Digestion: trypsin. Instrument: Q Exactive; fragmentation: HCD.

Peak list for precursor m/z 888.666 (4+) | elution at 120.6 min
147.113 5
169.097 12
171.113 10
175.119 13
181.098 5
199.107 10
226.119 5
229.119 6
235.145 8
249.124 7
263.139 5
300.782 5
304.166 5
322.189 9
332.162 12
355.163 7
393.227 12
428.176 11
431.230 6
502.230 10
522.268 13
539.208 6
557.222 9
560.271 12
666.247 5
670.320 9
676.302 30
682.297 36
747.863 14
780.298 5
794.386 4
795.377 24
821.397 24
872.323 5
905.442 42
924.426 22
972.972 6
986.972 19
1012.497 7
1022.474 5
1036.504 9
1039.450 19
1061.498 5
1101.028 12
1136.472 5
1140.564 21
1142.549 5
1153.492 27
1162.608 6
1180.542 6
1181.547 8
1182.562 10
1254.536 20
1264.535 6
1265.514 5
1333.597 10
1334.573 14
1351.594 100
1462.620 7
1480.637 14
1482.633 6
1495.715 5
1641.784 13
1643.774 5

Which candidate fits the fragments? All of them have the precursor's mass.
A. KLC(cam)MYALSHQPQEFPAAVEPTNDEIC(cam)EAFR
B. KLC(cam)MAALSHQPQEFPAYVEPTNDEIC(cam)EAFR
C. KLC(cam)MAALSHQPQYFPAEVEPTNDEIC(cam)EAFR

The answer is B.

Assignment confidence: 99%
Annotated peaks: 175.119 [y1] | 322.189 [y2] | 393.227 [y3] | 522.268 [y4] | 682.297 [y5] | 795.377 [y6] | 924.426 [y7] | 1039.450 [y8] | 1153.492 [y9] | 1254.536 [y10] | 1351.594 [y11] | 676.302 [y11++] | 1480.637 [y12] | 1012.497 [b9] | 1140.564 [b10] | 747.863 [b13++] | 1641.784 [b14] | 821.397 [b14++] | 905.442 [b16++] | 986.972 [b17++] | 1036.504 [b18++] | 1101.028 [b19++] | 1136.472 [y9-NH3] | 1334.573 [y11-NH3] | 1462.620 [y12-H2O] | 169.097 [int PA] | 171.113 [int PT-CO] | 181.098 [int PT-H2O] | 199.107 [int PT] | 226.119 [int QP] | 229.119 [int VE] | 235.145 [int YV-CO] | 263.139 [int YV] | 332.162 [int PAY] | 355.163 [int PQE] | 428.176 [int PTND] | 431.230 [int PAYV] | 502.230 [int PQEF] | 557.222 [int PTNDE] | 560.271 [int PAYVE] | 670.320 [int PQEFPA]